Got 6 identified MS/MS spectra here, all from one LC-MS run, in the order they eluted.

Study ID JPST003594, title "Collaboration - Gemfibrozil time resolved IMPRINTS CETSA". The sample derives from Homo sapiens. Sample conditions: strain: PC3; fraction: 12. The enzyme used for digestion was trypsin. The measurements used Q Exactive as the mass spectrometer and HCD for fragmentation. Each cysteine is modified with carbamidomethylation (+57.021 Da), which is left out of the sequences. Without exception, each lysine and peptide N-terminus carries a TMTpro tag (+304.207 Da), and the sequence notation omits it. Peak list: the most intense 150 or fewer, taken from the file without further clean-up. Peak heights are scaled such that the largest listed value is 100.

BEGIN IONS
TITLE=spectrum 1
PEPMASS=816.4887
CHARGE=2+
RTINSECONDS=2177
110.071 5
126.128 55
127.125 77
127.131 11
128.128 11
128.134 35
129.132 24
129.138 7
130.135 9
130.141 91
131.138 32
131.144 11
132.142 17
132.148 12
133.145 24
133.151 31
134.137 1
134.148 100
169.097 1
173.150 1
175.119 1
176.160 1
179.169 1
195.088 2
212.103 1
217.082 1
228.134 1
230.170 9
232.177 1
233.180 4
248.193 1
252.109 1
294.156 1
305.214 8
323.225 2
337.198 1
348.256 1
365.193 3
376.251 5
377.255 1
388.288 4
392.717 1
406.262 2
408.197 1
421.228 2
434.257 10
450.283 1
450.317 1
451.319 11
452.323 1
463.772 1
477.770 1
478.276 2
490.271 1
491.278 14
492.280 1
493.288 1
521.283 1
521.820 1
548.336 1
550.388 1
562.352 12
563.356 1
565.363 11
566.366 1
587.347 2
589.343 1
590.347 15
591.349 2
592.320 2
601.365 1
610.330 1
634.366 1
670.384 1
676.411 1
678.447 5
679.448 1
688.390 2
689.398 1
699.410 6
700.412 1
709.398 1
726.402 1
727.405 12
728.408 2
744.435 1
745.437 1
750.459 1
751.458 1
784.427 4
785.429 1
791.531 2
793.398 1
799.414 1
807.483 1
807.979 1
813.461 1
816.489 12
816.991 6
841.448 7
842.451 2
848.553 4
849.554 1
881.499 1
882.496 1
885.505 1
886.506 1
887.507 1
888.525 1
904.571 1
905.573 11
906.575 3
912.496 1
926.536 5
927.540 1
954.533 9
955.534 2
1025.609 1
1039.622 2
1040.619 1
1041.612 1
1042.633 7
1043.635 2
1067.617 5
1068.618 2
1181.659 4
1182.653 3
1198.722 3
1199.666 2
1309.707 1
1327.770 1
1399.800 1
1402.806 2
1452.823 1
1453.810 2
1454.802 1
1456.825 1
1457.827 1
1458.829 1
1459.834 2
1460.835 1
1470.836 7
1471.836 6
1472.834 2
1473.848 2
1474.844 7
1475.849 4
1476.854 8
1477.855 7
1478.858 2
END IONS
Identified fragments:
y1 +K 451.319
y2 +N 565.363
y3 +I 678.447
y4 +L 791.531
y5 +G 848.553
y6 +G 905.573
y7 +H 1042.633
y7 2+ 521.820
y9 +GV 1198.722
b1 +E 434.257
b2 +G 491.278
b3 +V 590.347
b4 +H 727.405
b5 +G 784.427
b5 2+ 392.717
b6 +G 841.448
b6 2+ 421.228
b7 +L 954.533
b7 2+ 477.770
b8 +I 1067.617
b9 +N 1181.659
y2-NH3 548.336
y7-NH3 1025.609
b4-H2O 709.398
a1 406.262
a3 562.352
a4 699.410
a7 926.536
a8 1039.622
parent-H2O 2+ 807.483
parent-NH3 2+ 807.979
parent 2+ 816.489
internal HG 195.088
internal IN 228.134
internal HGG 252.109
internal GVH 294.156
internal HGGL 365.193
immonium H 110.071
cleaved tag 305.214
tag reporter 126.128
tag reporter 127.125
tag reporter 127.131
tag reporter 128.128
tag reporter 128.134
tag reporter 129.132
tag reporter 129.138
tag reporter 130.135
tag reporter 130.141
tag reporter 131.138
tag reporter 131.144
tag reporter 132.142
tag reporter 132.148
tag reporter 133.145
tag reporter 133.151
tag reporter 134.148
y1 isotope 452.323
b2 isotope 492.280
b2 2nd isotope 493.288
a3 isotope 563.356
y2 isotope 566.366
b3 isotope 591.349
y3 isotope 679.448
a4 isotope 700.412
b4 isotope 728.408
b5 isotope 785.429
parent 2+ isotope 816.991
b6 isotope 842.451
y5 isotope 849.554
y6 isotope 906.575
a7 isotope 927.540
b7 isotope 955.534
a8 isotope 1040.619
y7 isotope 1043.635
b8 isotope 1068.618
b9 isotope 1182.653
Match: EGVHGGLINK
Estimated confidence: 99%
Share of listed intensity explained: 86%
Cleavages seen: 9 of 9

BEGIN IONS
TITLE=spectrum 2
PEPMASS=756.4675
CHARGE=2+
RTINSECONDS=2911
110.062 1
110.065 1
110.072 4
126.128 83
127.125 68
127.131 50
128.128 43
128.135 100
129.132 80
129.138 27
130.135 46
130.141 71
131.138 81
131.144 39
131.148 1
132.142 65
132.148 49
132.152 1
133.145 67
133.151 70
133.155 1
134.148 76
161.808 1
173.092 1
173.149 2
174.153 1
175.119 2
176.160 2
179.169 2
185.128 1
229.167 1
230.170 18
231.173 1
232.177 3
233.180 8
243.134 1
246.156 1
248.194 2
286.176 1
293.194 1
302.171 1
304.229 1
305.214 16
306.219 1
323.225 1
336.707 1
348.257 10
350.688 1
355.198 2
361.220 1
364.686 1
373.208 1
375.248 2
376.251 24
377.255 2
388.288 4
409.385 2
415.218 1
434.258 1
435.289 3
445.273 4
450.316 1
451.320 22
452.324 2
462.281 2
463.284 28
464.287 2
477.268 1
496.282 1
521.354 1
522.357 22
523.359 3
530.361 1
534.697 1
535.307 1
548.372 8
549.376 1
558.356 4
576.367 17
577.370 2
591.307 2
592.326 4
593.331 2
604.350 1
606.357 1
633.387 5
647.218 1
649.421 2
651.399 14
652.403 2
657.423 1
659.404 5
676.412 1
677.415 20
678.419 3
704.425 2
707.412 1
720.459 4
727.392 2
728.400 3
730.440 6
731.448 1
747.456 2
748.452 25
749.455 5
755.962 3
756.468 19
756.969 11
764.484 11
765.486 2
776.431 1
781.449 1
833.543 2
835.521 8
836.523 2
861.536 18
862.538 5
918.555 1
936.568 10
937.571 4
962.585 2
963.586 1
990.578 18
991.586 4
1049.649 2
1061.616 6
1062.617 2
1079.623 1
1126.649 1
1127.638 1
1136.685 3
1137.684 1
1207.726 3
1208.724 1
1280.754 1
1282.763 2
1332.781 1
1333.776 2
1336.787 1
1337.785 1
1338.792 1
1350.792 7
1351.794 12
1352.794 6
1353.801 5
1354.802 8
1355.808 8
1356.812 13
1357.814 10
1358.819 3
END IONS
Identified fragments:
y1 +K 451.320
y2 +A 522.357
y3 +E 651.399
y4 +L 764.484
y5 +A 835.521
y6 +T 936.568
y7 +I 1049.649
y8 +S 1136.685
b1 +A 376.251
b2 +S 463.284
b3 +I 576.367
b4 +T 677.415
b5 +A 748.452
b6 +L 861.536
b7 +E 990.578
b8 +A 1061.616
y3-H2O 633.387
y6-H2O 918.555
b2-H2O 445.273
b3-H2O 558.356
b4-H2O 659.404
b5-H2O 730.440
a1 348.257
a2 435.289
a3 548.372
a4 649.421
a5 720.459
a6 833.543
a7 962.585
parent-H2O 2+ 747.456
parent 2+ 756.468
internal TA 173.092
internal AL 185.128
internal LE 243.134
internal ITA 286.176
internal SIT 302.171
internal SITA 373.208
internal TALE 415.218
cleaved tag 305.214
tag reporter 126.128
tag reporter 127.125
tag reporter 127.131
tag reporter 128.128
tag reporter 128.135
tag reporter 129.132
tag reporter 129.138
tag reporter 130.135
tag reporter 130.141
tag reporter 131.138
tag reporter 131.144
tag reporter 131.148
tag reporter 132.142
tag reporter 132.148
tag reporter 132.152
tag reporter 133.145
tag reporter 133.151
tag reporter 133.155
tag reporter 134.148
cleaved tag isotope 306.219
b1 isotope 377.255
y1 isotope 452.324
b2 isotope 464.287
y2 isotope 523.359
a3 isotope 549.376
b3 isotope 577.370
y3 isotope 652.403
b4 isotope 678.419
b5-H2O isotope 731.448
b5 isotope 749.455
parent 2+ isotope 756.969
y4 isotope 765.486
y5 isotope 836.523
b6 isotope 862.538
y6 isotope 937.571
a7 isotope 963.586
b7 isotope 991.586
b8 isotope 1062.617
y8 isotope 1137.684
Match: ASITALEAK
Estimated confidence: 99%
Share of listed intensity explained: 88%
Cleavages seen: 8 of 8

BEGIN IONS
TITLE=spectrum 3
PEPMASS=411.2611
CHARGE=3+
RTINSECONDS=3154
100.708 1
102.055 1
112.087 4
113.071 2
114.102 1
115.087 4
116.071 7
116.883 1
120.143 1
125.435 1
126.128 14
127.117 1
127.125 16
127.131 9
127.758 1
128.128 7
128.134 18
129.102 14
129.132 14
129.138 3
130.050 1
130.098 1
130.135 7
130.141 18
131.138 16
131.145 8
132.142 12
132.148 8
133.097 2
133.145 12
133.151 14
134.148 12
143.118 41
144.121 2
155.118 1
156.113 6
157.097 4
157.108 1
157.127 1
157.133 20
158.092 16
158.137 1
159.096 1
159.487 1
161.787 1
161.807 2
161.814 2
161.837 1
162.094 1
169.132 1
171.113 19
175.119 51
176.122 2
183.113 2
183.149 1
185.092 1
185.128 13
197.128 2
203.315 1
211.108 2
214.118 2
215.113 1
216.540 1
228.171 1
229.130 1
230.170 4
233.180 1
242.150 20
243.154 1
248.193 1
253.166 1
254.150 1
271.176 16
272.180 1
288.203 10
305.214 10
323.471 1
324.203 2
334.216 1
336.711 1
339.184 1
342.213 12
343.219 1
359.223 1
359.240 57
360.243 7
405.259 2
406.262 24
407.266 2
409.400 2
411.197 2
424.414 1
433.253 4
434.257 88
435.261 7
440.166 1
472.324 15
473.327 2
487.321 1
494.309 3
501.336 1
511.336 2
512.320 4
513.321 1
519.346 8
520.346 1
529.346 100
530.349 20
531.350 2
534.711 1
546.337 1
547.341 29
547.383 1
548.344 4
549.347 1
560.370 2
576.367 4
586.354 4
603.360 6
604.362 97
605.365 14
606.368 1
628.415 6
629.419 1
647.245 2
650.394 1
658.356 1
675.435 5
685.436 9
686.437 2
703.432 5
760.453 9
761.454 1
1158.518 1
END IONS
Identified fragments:
y1 +R 175.119
y2 +L 288.203
y3 +A 359.240
y4 +I 472.324
y5 +G 529.346
y6 +V 628.415
y7 +G 685.436
b1 +E 434.257
b2 +L 547.341
b3 +G 604.362
b4 +V 703.432
b5 +G 760.453
y1-H2O 157.108
y1-NH3 158.092
y2-NH3 271.176
y3-NH3 342.213
y5-NH3 512.320
b3-H2O 586.354
a1 406.262
a2 519.346
a3 576.367
a4 675.435
parent-H2O 3+ 405.259
internal GV-CO 129.102
internal LG-CO 143.118
internal GV 157.097
internal IA-CO 157.133
internal LG 171.113
internal IA 185.128
internal GVG 214.118
internal GIA 242.150
immonium E 102.055
immonium R-NH3 112.087
cleaved tag 305.214
tag reporter 126.128
tag reporter 127.125
tag reporter 127.131
tag reporter 128.128
tag reporter 128.134
tag reporter 129.132
tag reporter 129.138
tag reporter 130.135
tag reporter 130.141
tag reporter 131.138
tag reporter 131.145
tag reporter 132.142
tag reporter 132.148
tag reporter 133.145
tag reporter 133.151
tag reporter 134.148
internal LG-CO isotope 144.121
internal IA-CO isotope 158.137
y1-NH3 isotope 159.096
y1 isotope 176.122
internal GIA isotope 243.154
y2-NH3 isotope 272.180
y3-NH3 isotope 343.219
y3 isotope 360.243
a1 isotope 407.266
b1 isotope 435.261
y4 isotope 473.327
y5-NH3 isotope 513.321
a2 isotope 520.346
y5 isotope 530.349
y5 2nd isotope 531.350
b2 isotope 548.344
b2 2nd isotope 549.347
b3 isotope 605.365
b3 2nd isotope 606.368
y6 isotope 629.419
y7 isotope 686.437
b5 isotope 761.454
Match: ELGVGIALR
Estimated confidence: 99%
Share of listed intensity explained: 91%
Cleavages seen: 8 of 8

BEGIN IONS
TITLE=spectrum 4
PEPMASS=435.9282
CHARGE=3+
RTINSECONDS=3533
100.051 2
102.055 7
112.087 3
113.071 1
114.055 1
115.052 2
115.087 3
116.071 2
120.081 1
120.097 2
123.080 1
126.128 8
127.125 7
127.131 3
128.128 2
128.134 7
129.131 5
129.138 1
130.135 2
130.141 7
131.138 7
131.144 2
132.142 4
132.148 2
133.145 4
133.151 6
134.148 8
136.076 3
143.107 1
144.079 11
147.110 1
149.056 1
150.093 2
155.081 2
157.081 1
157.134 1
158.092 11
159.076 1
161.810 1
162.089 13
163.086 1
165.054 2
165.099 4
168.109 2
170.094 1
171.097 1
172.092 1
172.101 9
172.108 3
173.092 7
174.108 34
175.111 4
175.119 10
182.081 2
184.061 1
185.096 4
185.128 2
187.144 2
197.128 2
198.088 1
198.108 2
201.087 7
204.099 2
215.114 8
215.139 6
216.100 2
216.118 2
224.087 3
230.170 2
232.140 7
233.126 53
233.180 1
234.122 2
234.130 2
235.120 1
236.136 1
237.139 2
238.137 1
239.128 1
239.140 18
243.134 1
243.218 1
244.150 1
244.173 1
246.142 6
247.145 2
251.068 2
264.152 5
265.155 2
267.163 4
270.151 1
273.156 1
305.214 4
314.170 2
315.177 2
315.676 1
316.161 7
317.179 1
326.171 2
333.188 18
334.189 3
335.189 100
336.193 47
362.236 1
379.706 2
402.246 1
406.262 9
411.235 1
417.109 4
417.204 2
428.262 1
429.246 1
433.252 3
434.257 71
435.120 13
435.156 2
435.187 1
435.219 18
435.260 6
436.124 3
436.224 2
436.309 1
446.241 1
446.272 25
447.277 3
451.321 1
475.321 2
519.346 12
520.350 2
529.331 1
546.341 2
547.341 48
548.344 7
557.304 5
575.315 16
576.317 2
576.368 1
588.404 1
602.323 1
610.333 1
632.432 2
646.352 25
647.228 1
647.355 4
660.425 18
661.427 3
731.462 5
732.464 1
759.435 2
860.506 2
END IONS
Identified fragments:
y1 +R 175.119
y2 +G 232.140
y3 +T 333.188
y4 +L 446.272
y5 +E 575.315
y6 +A 646.352
y7 +L 759.435
b1 +E 434.257
b2 +I 547.341
b3 +L 660.425
b4 +A 731.462
b5 +E 860.506
y1-NH3 158.092
y2-NH3 215.114
y3-H2O 315.177
y3-NH3 316.161
y4-H2O 428.262
y4-NH3 429.246
y5-H2O 557.304
b2-H2O 529.331
a1 406.262
a2 519.346
a3 632.432
internal LA-CO 157.134
internal TG 159.076
internal AE-CO 173.092
internal LA 185.128
internal LT-CO 187.144
internal LT-H2O 197.128
internal AE 201.087
internal LT 215.139
internal EL 243.134
internal LAE 314.170
immonium E 102.055
immonium R-NH3 112.087
cleaved tag 305.214
tag reporter 126.128
tag reporter 127.125
tag reporter 127.131
tag reporter 128.128
tag reporter 128.134
tag reporter 129.131
tag reporter 129.138
tag reporter 130.135
tag reporter 130.141
tag reporter 131.138
tag reporter 131.144
tag reporter 132.142
tag reporter 132.148
tag reporter 133.145
tag reporter 133.151
tag reporter 134.148
y2-NH3 isotope 216.118
y3 isotope 334.189
y4 isotope 447.277
a2 isotope 520.350
b2 isotope 548.344
y5 isotope 576.317
y6 isotope 647.355
b3 isotope 661.427
b4 isotope 732.464
Match: EILAELTGR
Estimated confidence: 99%
Share of listed intensity explained: 49%
Cleavages seen: 8 of 8

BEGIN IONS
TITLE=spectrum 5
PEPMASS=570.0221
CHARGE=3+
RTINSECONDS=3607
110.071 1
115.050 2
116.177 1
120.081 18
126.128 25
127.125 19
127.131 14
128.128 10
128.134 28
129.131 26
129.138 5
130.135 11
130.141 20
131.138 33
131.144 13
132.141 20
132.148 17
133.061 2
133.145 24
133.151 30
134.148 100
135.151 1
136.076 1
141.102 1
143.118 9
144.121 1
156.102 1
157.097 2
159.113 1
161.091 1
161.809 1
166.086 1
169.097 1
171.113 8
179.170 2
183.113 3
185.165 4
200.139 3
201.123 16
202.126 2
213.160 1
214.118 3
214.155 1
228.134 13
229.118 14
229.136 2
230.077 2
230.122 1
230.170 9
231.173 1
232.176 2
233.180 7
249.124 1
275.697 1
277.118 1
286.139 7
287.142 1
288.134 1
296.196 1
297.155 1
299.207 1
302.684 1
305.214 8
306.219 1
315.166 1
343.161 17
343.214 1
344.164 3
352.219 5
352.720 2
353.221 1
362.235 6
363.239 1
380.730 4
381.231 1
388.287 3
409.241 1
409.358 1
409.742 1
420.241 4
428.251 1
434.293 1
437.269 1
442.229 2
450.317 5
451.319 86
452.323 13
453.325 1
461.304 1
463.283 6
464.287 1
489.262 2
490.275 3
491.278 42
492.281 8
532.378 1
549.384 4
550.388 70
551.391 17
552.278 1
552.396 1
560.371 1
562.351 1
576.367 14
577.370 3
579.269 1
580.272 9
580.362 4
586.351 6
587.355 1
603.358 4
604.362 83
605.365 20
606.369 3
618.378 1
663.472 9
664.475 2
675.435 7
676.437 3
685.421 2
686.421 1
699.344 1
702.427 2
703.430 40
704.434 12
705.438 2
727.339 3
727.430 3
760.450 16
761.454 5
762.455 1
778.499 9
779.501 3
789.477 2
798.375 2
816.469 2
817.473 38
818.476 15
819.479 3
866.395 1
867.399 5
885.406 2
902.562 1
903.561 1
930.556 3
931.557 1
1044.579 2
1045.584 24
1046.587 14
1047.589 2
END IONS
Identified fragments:
y1 +K 451.319
y2 +V 550.388
y2 2+ 275.697
y3 +I 663.472
y4 +D 778.499
b1 +G 362.235
b2 +E 491.278
b3 +L 604.362
b4 +V 703.430
b5 +G 760.450
b6 +G 817.473
b7 +L 930.556
b8 +D 1045.584
y1-NH3 434.293
y2-H2O 532.378
b3-H2O 586.351
b4-H2O 685.421
a2 463.283
a3 576.367
a4 675.435
a6 789.477
a7 902.562
internal GG 115.050
internal GL-CO 143.118
internal VG 157.097
internal GL 171.113
internal LV-CO 185.165
internal LD-CO 201.123
internal LV 213.160
internal VGG 214.118
internal GGL 228.134
internal LD 229.118
internal GLD 286.139
internal GGLD 343.161
cleaved tag 305.214
tag reporter 126.128
tag reporter 127.125
tag reporter 127.131
tag reporter 128.128
tag reporter 128.134
tag reporter 129.131
tag reporter 129.138
tag reporter 130.135
tag reporter 130.141
tag reporter 131.138
tag reporter 131.144
tag reporter 132.141
tag reporter 132.148
tag reporter 133.145
tag reporter 133.151
tag reporter 134.148
tag reporter 135.151
internal GL-CO isotope 144.121
internal LD-CO isotope 202.126
internal GGL isotope 229.136
internal LD isotope 230.122
internal GLD isotope 287.142
cleaved tag isotope 306.219
internal GGLD isotope 344.164
b1 isotope 363.239
y1 isotope 452.323
y1 2nd isotope 453.325
a2 isotope 464.287
b2 isotope 492.281
y2 isotope 551.391
y2 2nd isotope 552.396
a3 isotope 577.370
b3-H2O isotope 587.355
b3 isotope 605.365
b3 2nd isotope 606.369
y3 isotope 664.475
a4 isotope 676.437
b4-H2O isotope 686.421
b4 isotope 704.434
b4 2nd isotope 705.438
b5 isotope 761.454
b5 2nd isotope 762.455
y4 isotope 779.501
b6 isotope 818.476
b6 2nd isotope 819.479
a7 isotope 903.561
b7 isotope 931.557
b8 isotope 1046.587
b8 2nd isotope 1047.589
Match: GELVGGLDIVK
Estimated confidence: 99%
Share of listed intensity explained: 88%
Cleavages seen: 10 of 10

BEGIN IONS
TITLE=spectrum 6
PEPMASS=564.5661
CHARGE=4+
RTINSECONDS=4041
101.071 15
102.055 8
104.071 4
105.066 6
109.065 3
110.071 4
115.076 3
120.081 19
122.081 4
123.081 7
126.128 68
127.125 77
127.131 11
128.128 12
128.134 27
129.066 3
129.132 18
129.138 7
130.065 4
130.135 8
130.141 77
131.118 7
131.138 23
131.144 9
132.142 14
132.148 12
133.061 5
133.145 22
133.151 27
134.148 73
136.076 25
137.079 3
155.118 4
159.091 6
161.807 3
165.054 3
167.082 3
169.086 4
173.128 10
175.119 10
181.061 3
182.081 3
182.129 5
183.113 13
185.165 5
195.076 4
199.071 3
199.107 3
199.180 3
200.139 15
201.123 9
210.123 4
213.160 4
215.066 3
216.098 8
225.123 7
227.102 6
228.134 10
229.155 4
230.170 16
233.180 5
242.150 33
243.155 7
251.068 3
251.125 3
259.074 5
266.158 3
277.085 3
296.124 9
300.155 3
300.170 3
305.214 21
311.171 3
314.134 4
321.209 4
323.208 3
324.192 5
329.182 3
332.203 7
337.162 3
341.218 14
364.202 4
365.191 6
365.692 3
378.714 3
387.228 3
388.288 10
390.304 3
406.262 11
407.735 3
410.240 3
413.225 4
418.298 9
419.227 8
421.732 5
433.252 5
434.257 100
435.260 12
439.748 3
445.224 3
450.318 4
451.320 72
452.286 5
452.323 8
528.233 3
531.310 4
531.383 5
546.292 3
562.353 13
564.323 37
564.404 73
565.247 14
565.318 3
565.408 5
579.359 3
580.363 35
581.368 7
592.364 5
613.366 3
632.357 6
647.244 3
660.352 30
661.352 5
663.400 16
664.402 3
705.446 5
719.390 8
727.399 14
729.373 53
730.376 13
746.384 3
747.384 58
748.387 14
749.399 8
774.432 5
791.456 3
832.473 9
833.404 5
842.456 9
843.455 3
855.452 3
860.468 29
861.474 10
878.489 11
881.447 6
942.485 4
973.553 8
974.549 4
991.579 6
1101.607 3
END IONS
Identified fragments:
y1 +K 451.320
y2 +E 580.363
y3 +M(+15.99) 727.399
y3 2+ 364.202
y4 +Q 855.452
y5 +S 942.485
b1 +E 434.257
b2 +P 531.310
b3 +E 660.352
b4 +S 747.384
b5 +I 860.468
b6 +L 973.553
b7 +Q 1101.607
y2-H2O 562.353
y3-CH4SO 663.400
y3-CH4SO 2+ 332.203
y4-CH4SO 791.456
y4-H2O 2+ 419.227
y5-CH4SO 878.489
y6-CH4SO 991.579
b4-H2O 729.373
b5-H2O 842.456
a1 406.262
a3 632.357
a4 719.390
a5 832.473
internal SI-CO 173.128
internal SI-H2O 183.113
internal VL-CO 185.165
internal PE-CO 199.107
internal QV-CO 200.139
internal SI 201.123
internal VL 213.160
internal SQ 216.098
internal PE 227.102
internal QV 228.134
internal LQ 242.150
internal M(+15.99)E-H2O 259.074
internal M(+15.99)E 277.085
internal PES-H2O 296.124
internal LSQ-H2O 311.171
internal PES 314.134
internal LSQ 329.182
internal LQV 341.218
immonium Q 101.071
immonium E 102.055
cleaved tag 305.214
tag reporter 126.128
tag reporter 127.125
tag reporter 127.131
tag reporter 128.128
tag reporter 128.134
tag reporter 129.132
tag reporter 129.138
tag reporter 130.135
tag reporter 130.141
tag reporter 131.138
tag reporter 131.144
tag reporter 132.142
tag reporter 132.148
tag reporter 133.145
tag reporter 133.151
tag reporter 134.148
internal LQ isotope 243.155
b1 isotope 435.260
y1 isotope 452.323
y2 isotope 581.368
b3 isotope 661.352
y3-CH4SO isotope 664.402
b4-H2O isotope 730.376
b4 isotope 748.387
b5-H2O isotope 843.455
b5 isotope 861.474
b6 isotope 974.549
Match: EPESILQVLSQM(+15.99)EK
Estimated confidence: 99%
Share of listed intensity explained: 73%
Cleavages seen: 12 of 13